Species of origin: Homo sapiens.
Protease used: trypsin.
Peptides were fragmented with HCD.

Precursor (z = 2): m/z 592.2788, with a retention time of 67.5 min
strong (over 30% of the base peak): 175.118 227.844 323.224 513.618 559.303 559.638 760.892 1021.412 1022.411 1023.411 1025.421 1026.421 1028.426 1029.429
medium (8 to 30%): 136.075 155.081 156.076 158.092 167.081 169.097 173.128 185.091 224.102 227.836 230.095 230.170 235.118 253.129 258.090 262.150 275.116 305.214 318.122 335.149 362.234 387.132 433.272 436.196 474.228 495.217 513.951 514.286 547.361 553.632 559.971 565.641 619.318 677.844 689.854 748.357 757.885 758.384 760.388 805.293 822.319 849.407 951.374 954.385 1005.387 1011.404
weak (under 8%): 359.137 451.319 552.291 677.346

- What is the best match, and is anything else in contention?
  (+304.21)-GPC(+57.02)ETC(+57.02)R
ID confidence: 95%

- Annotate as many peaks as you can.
  175.118 = y1 +R | 335.149 = y2 +C(+57.02) | 436.196 = y3 +T | 822.319 = y6 +PC(+57.02)E | 362.234 = b1 +(+304.21)-G | 619.318 = b3 +PC(+57.02) | 748.357 = b4 +E | 849.407 = b5 +T | 158.092 = y1-NH3 | 318.122 = y2-NH3 | 805.293 = y6-NH3 | 305.214 = cleaved tag

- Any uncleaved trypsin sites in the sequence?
  There are none.

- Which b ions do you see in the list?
  b1, b3, b4 and b5.

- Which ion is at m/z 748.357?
  Assignment for m/z 748.357: b4, i.e. the first 4 residues (GPCE), charge 1+.

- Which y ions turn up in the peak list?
  y1, y2, y3 and y6.